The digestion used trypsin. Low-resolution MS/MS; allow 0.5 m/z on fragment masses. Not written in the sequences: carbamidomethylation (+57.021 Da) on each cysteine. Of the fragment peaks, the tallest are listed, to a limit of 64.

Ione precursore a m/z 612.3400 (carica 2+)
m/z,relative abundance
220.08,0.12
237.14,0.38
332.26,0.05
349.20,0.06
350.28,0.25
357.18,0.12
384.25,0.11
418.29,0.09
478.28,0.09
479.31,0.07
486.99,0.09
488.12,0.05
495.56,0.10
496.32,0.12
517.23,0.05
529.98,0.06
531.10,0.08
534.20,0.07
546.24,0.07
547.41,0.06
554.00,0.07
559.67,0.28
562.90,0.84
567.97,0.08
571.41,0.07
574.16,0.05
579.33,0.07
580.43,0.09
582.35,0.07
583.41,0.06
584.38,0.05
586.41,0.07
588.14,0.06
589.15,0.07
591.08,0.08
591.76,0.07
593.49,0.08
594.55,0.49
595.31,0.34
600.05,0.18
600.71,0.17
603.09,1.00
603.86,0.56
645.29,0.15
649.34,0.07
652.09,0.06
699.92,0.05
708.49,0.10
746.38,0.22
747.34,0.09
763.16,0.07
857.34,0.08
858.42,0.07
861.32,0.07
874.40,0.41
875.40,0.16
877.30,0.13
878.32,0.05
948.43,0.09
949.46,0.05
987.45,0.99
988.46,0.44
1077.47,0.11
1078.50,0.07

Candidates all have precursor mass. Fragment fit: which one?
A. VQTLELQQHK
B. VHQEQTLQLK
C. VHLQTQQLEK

Pick C, VHLQTQQLEK.

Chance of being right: 99%
What each peak is: {"220.08": "b2-NH3", "237.14": "b2", "332.26": "b3-H2O", "350.28": "b3", "418.29": "b7²⁺", "478.28": "b4", "517.23": "y4", "562.90": "y9²⁺", "579.33": "b5", "603.09": "p-H2O²⁺", "645.29": "y5", "746.38": "y6", "747.34": "y6 M+1", "857.34": "y7-NH3", "874.40": "y7", "875.40": "y7 M+1", "948.43": "b8", "949.46": "b8 M+1", "987.45": "y8", "988.46": "y8 M+1", "1077.47": "b9", "1078.50": "b9 M+1"}